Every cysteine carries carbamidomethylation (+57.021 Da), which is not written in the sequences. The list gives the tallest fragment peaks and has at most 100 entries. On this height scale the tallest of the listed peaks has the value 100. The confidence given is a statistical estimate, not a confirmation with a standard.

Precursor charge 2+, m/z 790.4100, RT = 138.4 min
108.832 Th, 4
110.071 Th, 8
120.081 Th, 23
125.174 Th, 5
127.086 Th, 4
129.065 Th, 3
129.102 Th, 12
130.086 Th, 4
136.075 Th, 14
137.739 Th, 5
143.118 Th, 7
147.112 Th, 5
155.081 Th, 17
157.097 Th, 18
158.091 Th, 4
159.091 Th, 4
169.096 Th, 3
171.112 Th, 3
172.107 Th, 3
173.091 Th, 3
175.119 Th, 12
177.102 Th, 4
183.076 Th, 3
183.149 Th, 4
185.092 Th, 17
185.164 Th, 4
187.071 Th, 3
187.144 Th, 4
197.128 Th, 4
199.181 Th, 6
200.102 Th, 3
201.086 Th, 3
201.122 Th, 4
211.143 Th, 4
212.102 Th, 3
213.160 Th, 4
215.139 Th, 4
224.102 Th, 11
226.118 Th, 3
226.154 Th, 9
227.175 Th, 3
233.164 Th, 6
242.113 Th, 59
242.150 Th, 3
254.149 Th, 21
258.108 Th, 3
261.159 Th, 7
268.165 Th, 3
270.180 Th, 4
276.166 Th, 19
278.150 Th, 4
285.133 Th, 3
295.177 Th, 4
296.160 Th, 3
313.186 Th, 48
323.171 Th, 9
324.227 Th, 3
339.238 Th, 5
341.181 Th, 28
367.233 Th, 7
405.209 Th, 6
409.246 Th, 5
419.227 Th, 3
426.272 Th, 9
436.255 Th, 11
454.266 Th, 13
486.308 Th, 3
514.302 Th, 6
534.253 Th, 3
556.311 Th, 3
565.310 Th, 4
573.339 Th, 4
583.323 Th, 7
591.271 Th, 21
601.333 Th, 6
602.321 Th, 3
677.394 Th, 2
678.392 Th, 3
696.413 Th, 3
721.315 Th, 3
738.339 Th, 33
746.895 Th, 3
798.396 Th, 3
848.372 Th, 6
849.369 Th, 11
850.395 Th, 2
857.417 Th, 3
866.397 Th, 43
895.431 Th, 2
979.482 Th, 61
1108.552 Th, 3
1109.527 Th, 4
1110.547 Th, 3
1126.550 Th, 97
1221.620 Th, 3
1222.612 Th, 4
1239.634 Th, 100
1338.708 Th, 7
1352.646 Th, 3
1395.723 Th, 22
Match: SPGVLFLQFGEETR
Probability correct: 0.99
Modifications: none
Monoisotopic mass: 1578.8042 Da
Intensity explained: 78%
Cleavages seen: 13 of 13
Protein: SRC kinase signaling inhibitor 1 (Srcin1, Q9QWI6)
Position in protein: 247-260
Observed mass: 1578.805 Da
Order not fixed by the main ion series: none
Identified fragments: imm(F) (120.081) | PG-CO internal (127.086) | PG internal (155.081) | a2+ (157.097) | y1-NH3+ (158.091) | y1+ (175.119) | b2+ (185.092) | VL-CO internal (185.164) | GE internal (187.071) | VL internal (213.160) | b3-H2O+ (224.102) | LF-CO internal (233.164) | b3+ (242.113) | LQ internal (242.150) | PGV internal (254.149) | LF internal (261.159) | GVL internal (270.180) | y2+ (276.166) | a4+ (313.186) | b4-H2O+ (323.171) | b4+ (341.181) | PGVL internal (367.233) | y3+ (405.209) | a5+ (426.272) | b5-H2O+ (436.255) | b5+ (454.266) | PGVLF internal (514.302) | y4+ (534.253) | a6+ (573.339) | b6-H2O+ (583.323) | y5+ (591.271) | b6+ (601.333) | b7-H2O+ (696.413) | y6-NH3+ (721.315) | y6+ (738.339) | y13++ (746.895) | y7-NH3+ (849.369) | y7+ (866.397) | y8+ (979.482) | y9-NH3+ (1109.527) | y9+ (1126.550) | y10-H2O+ (1221.620) | y10-NH3+ (1222.612) | y10+ (1239.634) | y11+ (1338.708) | y12+ (1395.723)

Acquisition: Taxon: Mus musculus. Conditions of this sample: genotype: wild type. Digestion was done with trypsin. Peptides were fragmented with HCD and the spectra were recorded on Q Exactive Plus.